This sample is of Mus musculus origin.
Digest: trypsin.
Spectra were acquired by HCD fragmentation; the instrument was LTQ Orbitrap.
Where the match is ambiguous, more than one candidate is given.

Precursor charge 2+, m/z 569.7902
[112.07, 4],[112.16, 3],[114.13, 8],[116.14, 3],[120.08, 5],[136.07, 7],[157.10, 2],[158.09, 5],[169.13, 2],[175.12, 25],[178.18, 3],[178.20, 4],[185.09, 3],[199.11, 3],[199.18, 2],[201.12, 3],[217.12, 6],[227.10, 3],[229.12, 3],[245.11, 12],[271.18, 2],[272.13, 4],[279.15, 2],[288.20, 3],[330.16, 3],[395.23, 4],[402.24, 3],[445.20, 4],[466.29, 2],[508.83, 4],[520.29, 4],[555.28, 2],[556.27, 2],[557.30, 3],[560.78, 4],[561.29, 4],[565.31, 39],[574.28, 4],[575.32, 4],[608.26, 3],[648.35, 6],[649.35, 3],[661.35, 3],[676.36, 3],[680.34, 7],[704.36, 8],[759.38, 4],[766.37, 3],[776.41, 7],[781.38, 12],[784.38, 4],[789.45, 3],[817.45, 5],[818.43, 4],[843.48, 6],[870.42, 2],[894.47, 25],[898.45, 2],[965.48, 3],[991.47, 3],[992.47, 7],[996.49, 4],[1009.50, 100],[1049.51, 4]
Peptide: [Dimethyl]-TDLTDYLNR
Assignment confidence: very likely
PTMs: dimethylation on the N-terminus
Molecular formula: C49H79N13O18
Precursor error: -0.7 ppm
Matched intensity: 64%
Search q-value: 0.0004
Source protein: Cytochrome b-c1 complex subunit 1, mitochondrial (Uqcrc1, Q9CZ13)
Precursor neutral mass: 1137.566 Da
Order taken from the database: Y6-N8
Interpreted peaks: 175.12 y1, 565.31 y4, 680.34 y5, 781.38 y6, 894.47 y7, 1009.50 y8, 245.11 b2, 574.28 b5, 158.09 y1-NH3, 272.13 y2-NH3, 992.47 y8-NH3, 227.10 b2-H2O, 217.12 a2, 560.78 precursor-H2O²⁺, 201.12 int DL-CO, 229.12 int DL, 330.16 int DLT, 445.20 int DLTD, 136.07 imm Y, 561.29 precursor-H2O²⁺ isotope